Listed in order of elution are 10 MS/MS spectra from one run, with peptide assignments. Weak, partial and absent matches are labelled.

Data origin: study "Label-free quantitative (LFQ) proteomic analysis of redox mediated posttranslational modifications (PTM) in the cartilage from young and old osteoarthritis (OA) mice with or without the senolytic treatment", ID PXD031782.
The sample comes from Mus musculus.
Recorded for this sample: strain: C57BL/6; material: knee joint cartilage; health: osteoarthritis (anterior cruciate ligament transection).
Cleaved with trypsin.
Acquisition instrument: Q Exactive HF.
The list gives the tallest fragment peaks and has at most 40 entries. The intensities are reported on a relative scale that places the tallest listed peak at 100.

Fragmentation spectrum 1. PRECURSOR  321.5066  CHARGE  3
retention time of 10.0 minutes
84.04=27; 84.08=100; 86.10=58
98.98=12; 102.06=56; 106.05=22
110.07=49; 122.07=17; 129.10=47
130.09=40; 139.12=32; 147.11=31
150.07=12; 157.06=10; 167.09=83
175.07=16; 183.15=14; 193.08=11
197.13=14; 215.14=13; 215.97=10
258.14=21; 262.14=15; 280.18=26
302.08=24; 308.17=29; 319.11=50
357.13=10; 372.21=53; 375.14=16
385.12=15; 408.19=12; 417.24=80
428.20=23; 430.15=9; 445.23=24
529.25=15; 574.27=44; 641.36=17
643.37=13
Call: (cam)-HIHELEK, 0.30; else H(cam)IHELEK, 0.20
Too few site-determining ions to place the modification firmly.
Peak annotations, taking the likeliest candidate:
147.11 → y1 +K
308.17 → b2 +(cam)-HI
445.23 → b3 +H
574.27 → b4 +E
129.10 → y1-18
130.09 → y1-17
258.14 → y2-18
372.21 → y3-17
167.09 → a1
280.18 → a2
417.24 → a3
84.04 → immonium E-18
84.08 → immonium K-17
86.10 → immonium L/I
102.06 → immonium E
110.07 → immonium H

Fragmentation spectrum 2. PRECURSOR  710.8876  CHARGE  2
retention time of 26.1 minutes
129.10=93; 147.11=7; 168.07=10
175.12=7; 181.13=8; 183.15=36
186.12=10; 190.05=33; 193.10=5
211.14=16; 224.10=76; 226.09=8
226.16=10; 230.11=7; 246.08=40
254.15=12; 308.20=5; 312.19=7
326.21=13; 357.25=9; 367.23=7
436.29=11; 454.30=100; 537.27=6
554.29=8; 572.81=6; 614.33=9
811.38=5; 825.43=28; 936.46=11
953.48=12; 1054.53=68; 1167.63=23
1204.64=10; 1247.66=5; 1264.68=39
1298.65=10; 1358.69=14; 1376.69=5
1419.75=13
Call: (cam)-VPITQNPC(cam)PPLK, 0.90
Modified residues: carbamidomethylation on the N-terminus and carbamidomethylation on C8; Elemental formula: C63H105N17O18S
Peak annotations:
147.11 → y1 +K
357.25 → y3 +PL
454.30 → y4 +P
614.33 → y5 +C(cam)
825.43 → y7 +NP
953.48 → y8 +Q
1054.53 → y9 +T
1167.63 → y10 +I
1264.68 → y11 +P
254.15 → b2 +(cam)-VP
367.23 → b3 +I
436.29 → y4-18
936.46 → y8-17
1247.66 → y11-17
129.10 → a1
226.16 → a2
183.15 → internal-PI-28
211.14 → internal-PI
230.11 → internal-TQ
308.20 → internal-PPL
312.19 → internal-PIT
554.29 → internal-PITQN

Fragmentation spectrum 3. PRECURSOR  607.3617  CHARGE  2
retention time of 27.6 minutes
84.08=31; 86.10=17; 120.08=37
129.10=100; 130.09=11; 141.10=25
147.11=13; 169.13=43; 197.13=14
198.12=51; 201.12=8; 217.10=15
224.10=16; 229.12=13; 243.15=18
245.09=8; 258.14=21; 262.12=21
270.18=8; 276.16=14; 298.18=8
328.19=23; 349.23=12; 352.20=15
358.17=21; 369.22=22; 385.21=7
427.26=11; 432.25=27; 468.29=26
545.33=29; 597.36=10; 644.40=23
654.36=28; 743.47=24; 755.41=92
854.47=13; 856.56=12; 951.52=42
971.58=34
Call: (cam)-GKDIVVLGVEK, 0.70
Peak annotations:
147.11 → y1 +K
276.16 → y2 +E
432.25 → y4 +GV
545.33 → y5 +L
644.40 → y6 +V
743.47 → y7 +V
856.56 → y8 +I
971.58 → y9 +D
243.15 → b2 +(cam)-GK
358.17 → b3 +D
129.10 → y1-18
130.09 → y1-17
258.14 → y2-18
270.18 → internal-VLG
328.19 → internal-DIV
427.26 → internal-DIVV
84.08 → immonium K-17
86.10 → immonium L/I

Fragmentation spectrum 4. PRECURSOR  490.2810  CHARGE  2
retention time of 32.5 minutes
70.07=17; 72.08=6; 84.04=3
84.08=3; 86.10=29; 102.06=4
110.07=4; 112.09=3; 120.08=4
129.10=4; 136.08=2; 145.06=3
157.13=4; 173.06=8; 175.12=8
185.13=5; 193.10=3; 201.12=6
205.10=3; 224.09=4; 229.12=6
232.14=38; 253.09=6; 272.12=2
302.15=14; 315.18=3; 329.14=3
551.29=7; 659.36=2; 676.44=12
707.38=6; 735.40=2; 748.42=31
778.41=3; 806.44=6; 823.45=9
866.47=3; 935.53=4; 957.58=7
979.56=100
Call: IALVITDGR plus a sodium ion in place of a proton (+21.982 Da), site not determined, 0.90
Protein match: Collagen alpha-1(VI) chain (Col6a1, Q04857)
Peak annotations:
175.12 → y1 +R
232.14 → y2 +G
866.47 → y8
185.13 → b2 +IA
748.42 → b7
778.41 → y7-17
157.13 → a2
979.56 → prec
72.08 → immonium V
86.10 → immonium L/I
112.09 → immonium R-17

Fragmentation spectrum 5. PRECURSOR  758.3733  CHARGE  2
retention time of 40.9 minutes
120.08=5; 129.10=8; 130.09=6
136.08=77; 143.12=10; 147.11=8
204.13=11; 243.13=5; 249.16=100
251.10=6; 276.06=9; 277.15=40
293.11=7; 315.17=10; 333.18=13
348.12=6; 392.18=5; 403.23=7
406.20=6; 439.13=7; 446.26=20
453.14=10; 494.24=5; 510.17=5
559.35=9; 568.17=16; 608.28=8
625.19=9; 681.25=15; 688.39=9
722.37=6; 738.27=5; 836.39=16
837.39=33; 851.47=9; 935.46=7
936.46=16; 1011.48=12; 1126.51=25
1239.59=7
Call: IYIDC(cam)YEIIE(cam)K, 0.75
Peak annotations:
147.11 → y1 +K
333.18 → y2 +E(cam)
446.26 → y3 +I
559.35 → y4 +I
688.39 → y5 +E
1011.48 → y7 +C(cam)Y
1126.51 → y8 +D
1239.59 → y9 +I
277.15 → b2 +IY
129.10 → y1-18
130.09 → y1-17
315.17 → y2-18
249.16 → a2
243.13 → internal-EI
276.06 → internal-DC(cam)
293.11 → internal-YE
392.18 → internal-YID
406.20 → internal-YEI
439.13 → internal-DC(cam)Y
453.14 → internal-C(cam)YE
568.17 → internal-DC(cam)YE
136.08 → immonium Y

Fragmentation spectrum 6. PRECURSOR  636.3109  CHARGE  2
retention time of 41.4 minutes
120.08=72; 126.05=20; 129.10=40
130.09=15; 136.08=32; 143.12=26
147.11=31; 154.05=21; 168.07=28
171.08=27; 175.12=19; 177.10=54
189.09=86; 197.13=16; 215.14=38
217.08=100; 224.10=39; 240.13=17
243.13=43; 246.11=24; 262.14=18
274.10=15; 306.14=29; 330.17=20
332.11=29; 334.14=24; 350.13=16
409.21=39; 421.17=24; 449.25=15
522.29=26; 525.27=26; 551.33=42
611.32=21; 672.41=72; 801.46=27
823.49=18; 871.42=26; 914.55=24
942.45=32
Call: SELAYE(cam)IFDK, 0.75
Peak annotations:
147.11 → y1 +K
262.14 → y2 +D
409.21 → y3 +F
522.29 → y4 +I
871.42 → y6 +YE(cam)
942.45 → y7 +A
217.08 → b2 +SE
330.17 → b3 +L
129.10 → y1-18
130.09 → y1-17
189.09 → a2
421.17 → internal-AYE(cam)
120.08 → immonium F
136.08 → immonium Y

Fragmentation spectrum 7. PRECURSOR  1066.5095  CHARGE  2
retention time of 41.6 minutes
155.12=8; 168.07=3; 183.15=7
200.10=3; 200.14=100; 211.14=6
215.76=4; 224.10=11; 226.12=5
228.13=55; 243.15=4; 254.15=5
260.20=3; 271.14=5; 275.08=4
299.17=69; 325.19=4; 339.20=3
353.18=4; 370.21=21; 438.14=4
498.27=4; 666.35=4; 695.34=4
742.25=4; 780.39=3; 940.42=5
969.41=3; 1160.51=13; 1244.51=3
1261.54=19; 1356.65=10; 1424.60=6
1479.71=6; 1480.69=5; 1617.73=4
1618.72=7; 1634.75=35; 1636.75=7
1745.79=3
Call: (cam)-GIAAQPLYTGYC(cam)NYENKI, 0.75
Peak annotations:
260.20 → y2 +KI
666.35 → y5 +YEN
780.39 → y6 +N
940.42 → y7 +C(cam)
1160.51 → y9 +GY
1261.54 → y10 +T
1424.60 → y11 +Y
1634.75 → y13 +PL
228.13 → b2 +(cam)-GI
299.17 → b3 +A
370.21 → b4 +A
498.27 → b5 +Q
1617.73 → y13-17
1745.79 → y14-17
200.14 → a2
183.15 → internal-PL-28
200.10 → internal-AQ
211.14 → internal-PL
226.12 → internal-QP
243.15 → internal-NK
271.14 → internal-AAQ
275.08 → internal-C(cam)N
339.20 → internal-QPL
438.14 → internal-YC(cam)N
695.34 → internal-PLYTGY
1618.72 → y13-17 iso1

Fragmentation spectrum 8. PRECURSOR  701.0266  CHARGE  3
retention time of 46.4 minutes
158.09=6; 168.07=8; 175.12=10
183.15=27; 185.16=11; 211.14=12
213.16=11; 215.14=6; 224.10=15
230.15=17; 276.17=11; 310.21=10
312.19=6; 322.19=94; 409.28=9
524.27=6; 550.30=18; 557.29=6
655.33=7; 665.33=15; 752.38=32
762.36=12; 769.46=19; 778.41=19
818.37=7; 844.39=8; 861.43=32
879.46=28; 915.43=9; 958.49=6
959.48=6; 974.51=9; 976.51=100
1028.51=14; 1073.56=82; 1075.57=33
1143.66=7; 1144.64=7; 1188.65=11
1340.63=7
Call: PITC(cam)KDELAPPTLDLDFR, 0.99
Modified residues: carbamidomethylation on C4; Elemental formula: C93H149N23O30S; Protein match: Titin (Ttn, A2ASS6)
Peak annotations:
175.12 → y1 +R
322.19 → y2 +F
550.30 → y4 +LD
665.33 → y5 +D
778.41 → y6 +L
879.46 → y7 +T
976.51 → y8 +P
1073.56 → y9 +P
211.14 → b2 +PI
312.19 → b3 +T
844.39 → b7
1028.51 → b9 +LA
158.09 → y1-17
958.49 → y8-18
959.48 → y8-17
183.15 → a2
215.14 → internal-IT
524.27 → internal-PPTLD
655.33 → internal-PTLDLD

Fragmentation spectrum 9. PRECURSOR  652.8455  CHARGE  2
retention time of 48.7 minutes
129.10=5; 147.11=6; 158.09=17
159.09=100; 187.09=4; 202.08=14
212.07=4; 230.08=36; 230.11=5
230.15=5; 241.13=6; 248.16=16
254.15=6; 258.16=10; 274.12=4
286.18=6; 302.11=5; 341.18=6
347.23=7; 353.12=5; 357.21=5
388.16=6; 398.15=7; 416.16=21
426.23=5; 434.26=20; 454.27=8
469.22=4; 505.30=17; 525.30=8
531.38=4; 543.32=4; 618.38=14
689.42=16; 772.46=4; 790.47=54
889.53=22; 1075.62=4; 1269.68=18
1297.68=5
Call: (cam)-GDWVTALASVTK, 0.60; else GD(cam)WVTALASVTK, 0.10
Too few site-determining ions to place the modification firmly.
Peak annotations, taking the likeliest candidate:
147.11 → y1 +K
248.16 → y2 +T
347.23 → y3 +V
434.26 → y4 +S
505.30 → y5 +A
618.38 → y6 +L
689.42 → y7 +A
790.47 → y8 +T
889.53 → y9 +V
1075.62 → y10 +W
230.08 → b2 +(cam)-GD
416.16 → b3 +W
129.10 → y1-18
230.15 → y2-18
772.46 → y8-18
212.07 → b2-18
398.15 → b3-18
202.08 → a2
388.16 → a3
274.12 → internal-DW-28
302.11 → internal-DW
357.21 → internal-TALA
159.09 → immonium W

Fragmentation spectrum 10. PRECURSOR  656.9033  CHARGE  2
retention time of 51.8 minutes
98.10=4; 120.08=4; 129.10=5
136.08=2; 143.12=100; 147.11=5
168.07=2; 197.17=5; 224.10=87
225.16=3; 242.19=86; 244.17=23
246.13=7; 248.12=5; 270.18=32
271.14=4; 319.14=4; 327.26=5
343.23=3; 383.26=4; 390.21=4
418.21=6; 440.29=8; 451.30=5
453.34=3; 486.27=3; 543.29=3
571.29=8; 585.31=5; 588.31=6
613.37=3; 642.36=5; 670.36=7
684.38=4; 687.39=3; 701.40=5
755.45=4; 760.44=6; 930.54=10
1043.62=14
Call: (cam)-IVIGLFGNVVPK, 0.70
Peak annotations:
147.11 → y1 +K
244.17 → y2 +P
343.23 → y3 +V
613.37 → y6 +GNV
760.44 → y7 +F
930.54 → y9 +GL
1043.62 → y10 +I
270.18 → b2 +(cam)-IV
383.26 → b3 +I
440.29 → b4 +G
129.10 → y1-18
143.12 → a1
242.19 → a2
271.14 → internal-GNV
319.14 → internal-FGN
418.21 → internal-FGNV
120.08 → immonium F